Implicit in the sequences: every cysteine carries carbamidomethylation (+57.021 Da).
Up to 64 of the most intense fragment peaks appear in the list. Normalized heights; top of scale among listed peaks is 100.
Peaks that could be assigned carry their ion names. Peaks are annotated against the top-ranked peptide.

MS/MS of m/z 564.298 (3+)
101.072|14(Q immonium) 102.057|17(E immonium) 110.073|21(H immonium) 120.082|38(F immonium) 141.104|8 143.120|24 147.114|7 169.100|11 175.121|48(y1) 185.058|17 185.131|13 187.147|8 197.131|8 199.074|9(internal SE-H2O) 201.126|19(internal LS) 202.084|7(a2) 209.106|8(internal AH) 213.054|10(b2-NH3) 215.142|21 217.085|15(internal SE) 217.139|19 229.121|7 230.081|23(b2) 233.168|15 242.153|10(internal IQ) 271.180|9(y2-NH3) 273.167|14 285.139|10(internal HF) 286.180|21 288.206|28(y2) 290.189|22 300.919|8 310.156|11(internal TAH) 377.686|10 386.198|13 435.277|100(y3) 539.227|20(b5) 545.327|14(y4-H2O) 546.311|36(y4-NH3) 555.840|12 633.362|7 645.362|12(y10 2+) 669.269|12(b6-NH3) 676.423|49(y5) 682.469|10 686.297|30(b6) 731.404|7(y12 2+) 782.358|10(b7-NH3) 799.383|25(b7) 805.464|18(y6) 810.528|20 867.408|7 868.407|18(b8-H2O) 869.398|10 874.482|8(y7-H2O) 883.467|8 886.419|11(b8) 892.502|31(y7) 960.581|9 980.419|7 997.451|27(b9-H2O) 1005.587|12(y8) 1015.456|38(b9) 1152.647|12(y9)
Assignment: DNTAHFLSEIQFLR
Confidence: 99%
Runners-up: none in contention
Mods: none | Formula: C76H115N21O23 | Explained intensity: 70% | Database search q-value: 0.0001 | Source protein: Replication-associated protein (BN424_pb0010, A0A1Z5AZE7) | Observed mass: 1689.872 Da

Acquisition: The sample: material: bacterial cells; medium: meat simulation medium; time: exponential growth phase. enzyme=trypsin. Which instrument and fragmentation? Q Exactive HF-X and HCD.